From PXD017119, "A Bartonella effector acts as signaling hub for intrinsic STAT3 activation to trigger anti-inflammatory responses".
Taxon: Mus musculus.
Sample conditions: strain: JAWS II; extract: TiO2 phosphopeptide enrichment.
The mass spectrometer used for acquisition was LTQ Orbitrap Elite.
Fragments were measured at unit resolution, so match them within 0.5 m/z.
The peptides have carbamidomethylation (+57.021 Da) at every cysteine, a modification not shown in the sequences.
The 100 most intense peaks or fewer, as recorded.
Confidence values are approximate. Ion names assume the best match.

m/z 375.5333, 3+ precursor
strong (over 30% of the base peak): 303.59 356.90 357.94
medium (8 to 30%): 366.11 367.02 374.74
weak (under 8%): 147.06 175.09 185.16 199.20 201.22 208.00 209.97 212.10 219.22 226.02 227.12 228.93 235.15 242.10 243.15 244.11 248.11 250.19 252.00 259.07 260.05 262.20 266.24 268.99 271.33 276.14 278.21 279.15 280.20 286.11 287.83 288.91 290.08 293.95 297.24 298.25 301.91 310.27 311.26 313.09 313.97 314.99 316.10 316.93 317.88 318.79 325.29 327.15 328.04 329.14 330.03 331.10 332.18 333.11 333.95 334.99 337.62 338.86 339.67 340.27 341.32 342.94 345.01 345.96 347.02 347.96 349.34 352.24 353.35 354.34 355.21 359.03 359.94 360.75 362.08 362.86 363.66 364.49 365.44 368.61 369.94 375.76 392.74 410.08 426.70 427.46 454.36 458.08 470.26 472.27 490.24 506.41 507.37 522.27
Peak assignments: 356.90 y5²⁺
Assignment: LWLS[Phospho]ELKR
Assignment confidence: weak, 40%
Could also be: -
Observed mass: 1123.578 Da